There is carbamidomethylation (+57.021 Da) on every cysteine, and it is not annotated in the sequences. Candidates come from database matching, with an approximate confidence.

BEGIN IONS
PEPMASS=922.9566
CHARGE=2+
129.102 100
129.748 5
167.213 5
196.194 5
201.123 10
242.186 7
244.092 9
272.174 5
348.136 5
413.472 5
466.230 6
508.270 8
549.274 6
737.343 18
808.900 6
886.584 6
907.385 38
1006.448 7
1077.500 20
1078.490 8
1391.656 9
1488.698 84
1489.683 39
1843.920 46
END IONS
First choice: DLKPSNIAVNEDCELK
Reliability: 0.90
Mods: only the fixed ones
Elemental formula: C77H129N21O29S
Calculated mass: 1843.8986 Da
Share of listed intensity explained: 63%
Backbone bonds with an ion: 7 of 15
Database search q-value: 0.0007
Observed mass: 1843.899 Da
Order taken from the database: D1-L2, S5-I7, N10-D12, C13-K16
Ion assignments:
129.102	y1-18
1488.698	y13
907.385	y7
1077.500	y9
201.123	a2
1391.656	y12
1006.448	y8
242.186	y2-18
808.900	y14^2
549.274	y4

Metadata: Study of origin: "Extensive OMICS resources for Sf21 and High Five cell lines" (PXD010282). Species in the dataset: Spodoptera frugiperda and Trichoplusia ni. Conditions of this sample: strain: High Five; material: cells; extract: tryptic peptides, high pH reversed-phase prefractionated; method: MaxQuant Andromeda peak list, HCD FTMS. The enzyme used for digestion was trypsin. Note that fragments of known charge are reported as if singly charged.